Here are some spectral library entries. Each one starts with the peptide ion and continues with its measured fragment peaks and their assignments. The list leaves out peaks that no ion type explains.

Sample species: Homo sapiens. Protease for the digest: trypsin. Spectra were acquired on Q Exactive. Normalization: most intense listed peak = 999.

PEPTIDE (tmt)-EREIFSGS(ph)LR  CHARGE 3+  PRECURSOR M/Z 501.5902
-----
* (112.087,271) = R-17 immonium
* (120.080,999) = F immonium
* (158.092,327) = y1-17
* (175.119,890) = y1
* (230.170,584) = whole tag
* (258.160,335) = b2^2
* (288.202,261) = y2
* (322.681,283) = b3^2
* (359.212,162) = b1
* (414.244,225) = y4-98
* (468.930,721) = parent-98^3
* (496.273,142) = b6^2
* (498.287,337) = b2-17
* (524.784,228) = b7^2
* (559.294,175) = b8-98^2
* (627.328,895) = b3-17
* (648.344,579) = y6-98
* (740.412,298) = b4-17
* (761.427,189) = y7-98
-----
Estimated confidence: secure, 98%

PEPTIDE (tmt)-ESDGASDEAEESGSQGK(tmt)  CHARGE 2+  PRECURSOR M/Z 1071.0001
-----
* (230.170,999) = whole tag
* (331.218,144) = a1
* (359.212,336) = b1
* (433.298,192) = y2
* (561.272,448) = b3
* (618.296,185) = b4
* (689.335,157) = b5
* (705.415,124) = y5
* (792.440,188) = y6
* (891.388,321) = b7
* (904.470,125) = y7-17
* (1020.429,145) = b8
* (1021.425,155) = b8 M+1
-----
Estimated confidence: secure, 99%

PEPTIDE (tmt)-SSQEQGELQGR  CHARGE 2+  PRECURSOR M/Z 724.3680
-----
* (112.086,99) = R-17 immonium
* (158.092,162) = y1-17
* (175.119,247) = y1
* (187.071,98) = internal-GE
* (230.170,999) = whole tag
* (232.140,89) = y2
* (242.149,66) = internal-LQ
* (289.207,116) = a1
* (317.202,157) = b1
* (360.198,62) = y3
* (376.239,73) = a2
* (404.233,88) = b2
* (473.281,156) = y4
* (504.297,87) = a3
* (532.292,225) = b3
* (633.337,142) = a4
* (659.346,89) = y6
* (661.332,241) = b4
* (787.403,117) = y7
* (789.393,109) = b5
* (846.412,149) = b6
* (916.441,72) = y8
* (947.460,175) = a7
* (975.453,330) = b7
* (1088.539,72) = b8
* (1131.538,106) = y10
-----
Estimated confidence: secure, 99%

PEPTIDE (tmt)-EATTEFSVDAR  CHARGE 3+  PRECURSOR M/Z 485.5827
-----
* (120.081,999) = F immonium
* (158.092,140) = y1-17
* (159.112,109) = internal-SV-28
* (175.119,262) = y1
* (187.107,53) = internal-SV
* (229.129,90) = y2-17
* (230.170,195) = whole tag
* (246.156,904) = y2
* (302.134,45) = internal-SVD
* (331.217,122) = a1
* (344.156,52) = y3-17
* (359.212,377) = b1
* (361.182,144) = y3
* (402.254,111) = a2
* (430.249,300) = b2
* (460.250,67) = y4
* (503.301,78) = a3
* (513.286,185) = b3-18
* (531.297,247) = b3
* (547.282,272) = y5
* (604.349,81) = a4
* (614.333,232) = b4-18
* (632.344,179) = b4
* (694.350,137) = y6
* (733.391,96) = a5
* (743.376,39) = b5-18
* (761.386,171) = b5
-----
Estimated confidence: secure, 99%